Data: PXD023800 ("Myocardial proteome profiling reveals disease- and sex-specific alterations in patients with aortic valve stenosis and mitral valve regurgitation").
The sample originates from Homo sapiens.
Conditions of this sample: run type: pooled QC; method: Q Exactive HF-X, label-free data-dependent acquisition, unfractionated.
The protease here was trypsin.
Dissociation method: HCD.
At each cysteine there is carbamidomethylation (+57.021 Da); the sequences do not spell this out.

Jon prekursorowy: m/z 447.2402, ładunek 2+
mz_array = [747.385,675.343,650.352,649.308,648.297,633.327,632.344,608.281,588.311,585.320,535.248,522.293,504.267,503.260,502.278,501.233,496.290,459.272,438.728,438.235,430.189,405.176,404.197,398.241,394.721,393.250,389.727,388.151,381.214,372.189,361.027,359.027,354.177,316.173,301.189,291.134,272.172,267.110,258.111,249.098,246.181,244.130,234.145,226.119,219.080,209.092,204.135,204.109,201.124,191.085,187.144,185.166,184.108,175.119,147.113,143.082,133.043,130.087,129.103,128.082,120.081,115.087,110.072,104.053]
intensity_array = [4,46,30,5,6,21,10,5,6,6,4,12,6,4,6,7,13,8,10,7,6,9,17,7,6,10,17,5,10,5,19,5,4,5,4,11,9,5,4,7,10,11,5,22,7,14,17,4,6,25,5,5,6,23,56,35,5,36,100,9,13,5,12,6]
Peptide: KENEFVK (high); KNEEFVK (very low)
Chemical formula: C40H64N10O13; Monoisotopic mass: 892.4654 Da; Error: +0.5 ppm; Share of listed intensity explained: 34%; Protein match: Coiled-coil domain-containing protein 170 (CCDC170, Q8IYT3); Protein's organism: Homo sapiens; Observed mass: 892.466 Da
Ions assigned, taking the likeliest candidate:
imm. F: 120.081
y1-H2O: 129.103
y1-NH3: 130.087
y1: 147.113
y2: 246.181
b3-H2O: 354.177
b3: 372.189
y3: 393.250
precursor-H2O 2+: 438.235
precursor-NH3 2+: 438.728
b4: 501.233
y4: 522.293
b5: 648.297